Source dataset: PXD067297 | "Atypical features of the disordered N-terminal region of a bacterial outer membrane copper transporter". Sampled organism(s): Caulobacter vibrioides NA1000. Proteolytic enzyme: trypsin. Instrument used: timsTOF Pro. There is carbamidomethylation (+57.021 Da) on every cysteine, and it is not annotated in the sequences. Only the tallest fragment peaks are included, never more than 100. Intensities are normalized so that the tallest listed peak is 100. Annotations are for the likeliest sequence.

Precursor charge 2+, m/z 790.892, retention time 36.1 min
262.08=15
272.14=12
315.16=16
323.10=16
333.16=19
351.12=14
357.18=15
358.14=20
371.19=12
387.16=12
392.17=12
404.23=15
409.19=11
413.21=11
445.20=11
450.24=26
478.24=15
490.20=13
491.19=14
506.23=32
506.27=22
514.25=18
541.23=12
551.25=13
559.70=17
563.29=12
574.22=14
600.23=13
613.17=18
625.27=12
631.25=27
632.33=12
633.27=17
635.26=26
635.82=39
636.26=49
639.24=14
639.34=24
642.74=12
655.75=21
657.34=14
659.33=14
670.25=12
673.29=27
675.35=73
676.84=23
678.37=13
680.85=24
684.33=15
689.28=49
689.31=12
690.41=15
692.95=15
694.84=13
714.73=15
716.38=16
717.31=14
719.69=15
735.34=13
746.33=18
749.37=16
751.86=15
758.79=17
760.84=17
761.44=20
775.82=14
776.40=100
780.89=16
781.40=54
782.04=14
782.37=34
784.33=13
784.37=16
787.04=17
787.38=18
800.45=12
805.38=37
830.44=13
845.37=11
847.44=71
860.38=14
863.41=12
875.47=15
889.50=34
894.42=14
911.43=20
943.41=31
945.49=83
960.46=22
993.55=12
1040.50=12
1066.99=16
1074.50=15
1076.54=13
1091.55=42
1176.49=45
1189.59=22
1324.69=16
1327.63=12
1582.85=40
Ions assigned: 776.40 [y7]; 675.35 [y6]; 847.44 [y8]; 805.38 [b7]; 782.37 [precursor-NH3²⁺]; 450.24 [y4]; 635.26 [b5]; 1189.59 [y11]; 333.16 [int(QGF)]; 357.18 [int(LNE)]; 717.31 [b6-NH3]
Best match: YDLNEVATPQGFAR (confidence 99%)
Chemical formula: C70H105N19O23; Intensity explained: 21%; Cleavages seen: 6 of 13; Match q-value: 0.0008; Source protein: NAD-dependent protein deacylase (cobB, Q9A2S6)